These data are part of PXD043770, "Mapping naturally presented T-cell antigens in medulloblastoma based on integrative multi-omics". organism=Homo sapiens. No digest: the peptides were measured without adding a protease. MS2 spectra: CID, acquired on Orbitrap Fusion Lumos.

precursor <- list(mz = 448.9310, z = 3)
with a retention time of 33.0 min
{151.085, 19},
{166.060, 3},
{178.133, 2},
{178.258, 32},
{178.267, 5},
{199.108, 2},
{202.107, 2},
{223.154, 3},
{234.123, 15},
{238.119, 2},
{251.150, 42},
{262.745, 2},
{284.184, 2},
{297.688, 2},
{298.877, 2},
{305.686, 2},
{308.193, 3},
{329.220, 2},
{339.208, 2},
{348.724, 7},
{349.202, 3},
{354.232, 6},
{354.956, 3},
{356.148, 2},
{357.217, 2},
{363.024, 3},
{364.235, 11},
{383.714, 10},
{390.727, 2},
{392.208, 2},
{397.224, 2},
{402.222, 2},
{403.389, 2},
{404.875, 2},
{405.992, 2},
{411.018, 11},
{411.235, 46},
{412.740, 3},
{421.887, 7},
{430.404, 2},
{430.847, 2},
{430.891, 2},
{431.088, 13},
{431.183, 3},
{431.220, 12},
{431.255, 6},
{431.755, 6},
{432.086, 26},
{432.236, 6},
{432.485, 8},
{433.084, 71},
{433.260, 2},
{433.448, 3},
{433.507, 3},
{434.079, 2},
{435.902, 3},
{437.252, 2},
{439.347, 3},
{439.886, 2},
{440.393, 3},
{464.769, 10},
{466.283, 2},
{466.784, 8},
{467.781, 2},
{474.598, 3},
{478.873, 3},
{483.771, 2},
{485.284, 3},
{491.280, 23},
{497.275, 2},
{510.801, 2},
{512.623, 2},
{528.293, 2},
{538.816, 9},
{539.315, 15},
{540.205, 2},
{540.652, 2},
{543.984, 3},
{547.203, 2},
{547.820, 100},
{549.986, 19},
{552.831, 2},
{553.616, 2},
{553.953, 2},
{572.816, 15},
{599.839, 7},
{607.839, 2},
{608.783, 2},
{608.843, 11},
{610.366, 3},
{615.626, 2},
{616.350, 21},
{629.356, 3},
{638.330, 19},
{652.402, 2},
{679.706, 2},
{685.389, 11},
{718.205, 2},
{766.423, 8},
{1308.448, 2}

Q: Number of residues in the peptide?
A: Residues: 11.

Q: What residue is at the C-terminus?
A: Lysine, written K.

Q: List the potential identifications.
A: {"IHISKKWGFTK": 0.99}

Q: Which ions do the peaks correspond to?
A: y9++ = 547.82, y10+++ = 411.24, b2 = 251.15, y8++ = 491.28, y10++ = 616.35, y5 = 638.33, b3 = 364.24, y6++ = 383.71, y9-H2O++ = 538.82, y6 = 766.42, b10++ = 599.84, b6++ = 354.23, a2 = 223.15, y10-NH3++ = 607.84, internal-ISK = 329.22, b4-H2O = 433.26